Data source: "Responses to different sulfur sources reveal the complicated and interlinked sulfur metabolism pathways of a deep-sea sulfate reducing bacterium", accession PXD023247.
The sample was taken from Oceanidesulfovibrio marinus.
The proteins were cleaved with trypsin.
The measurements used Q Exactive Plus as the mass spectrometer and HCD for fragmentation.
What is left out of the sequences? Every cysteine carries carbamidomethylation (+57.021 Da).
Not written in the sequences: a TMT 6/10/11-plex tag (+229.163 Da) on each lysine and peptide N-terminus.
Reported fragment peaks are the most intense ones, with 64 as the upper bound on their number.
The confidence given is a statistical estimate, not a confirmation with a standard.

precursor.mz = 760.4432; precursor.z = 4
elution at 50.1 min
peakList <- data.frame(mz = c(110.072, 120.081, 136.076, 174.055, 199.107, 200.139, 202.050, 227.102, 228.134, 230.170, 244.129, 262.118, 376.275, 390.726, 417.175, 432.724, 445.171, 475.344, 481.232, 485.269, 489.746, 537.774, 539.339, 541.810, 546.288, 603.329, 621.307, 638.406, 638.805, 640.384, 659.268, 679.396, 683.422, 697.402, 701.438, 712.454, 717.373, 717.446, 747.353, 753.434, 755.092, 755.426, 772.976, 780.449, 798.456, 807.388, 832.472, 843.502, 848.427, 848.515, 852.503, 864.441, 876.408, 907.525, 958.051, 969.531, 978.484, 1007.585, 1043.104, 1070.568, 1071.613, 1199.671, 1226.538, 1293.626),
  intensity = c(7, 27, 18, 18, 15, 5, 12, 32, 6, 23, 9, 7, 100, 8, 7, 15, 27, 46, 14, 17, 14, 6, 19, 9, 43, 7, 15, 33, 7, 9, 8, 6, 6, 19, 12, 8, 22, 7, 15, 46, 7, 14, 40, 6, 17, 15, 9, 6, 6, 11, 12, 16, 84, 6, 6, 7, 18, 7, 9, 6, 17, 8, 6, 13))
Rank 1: TGVLTFPELKPGDTVAGVTGTYK (99%)
PTMs: only the fixed ones | Molecular formula: C131[13C]12H231N28[15N]3O40 | Bond coverage: 13 of 22 | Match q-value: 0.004 | Order not fixed by the main ion series: T1-T5, P7-K10, P11-D13
Labelled peaks:
imm F: 120.08
imm Y: 136.08
internal VAG: 228.13
tag ion: 230.17
y1: 376.28
y5-H2O^2: 390.73
y2: 539.34
y3: 640.38
y4-H2O: 679.40
b5-H2O: 683.42
y4: 697.40
b5: 701.44
b10^2: 772.98
y5-H2O: 780.45
y5: 798.46
b6: 848.52
b13^2: 907.53
b14^2: 958.05
b15^2: 1007.59
b16^2: 1043.10
b17^2: 1071.61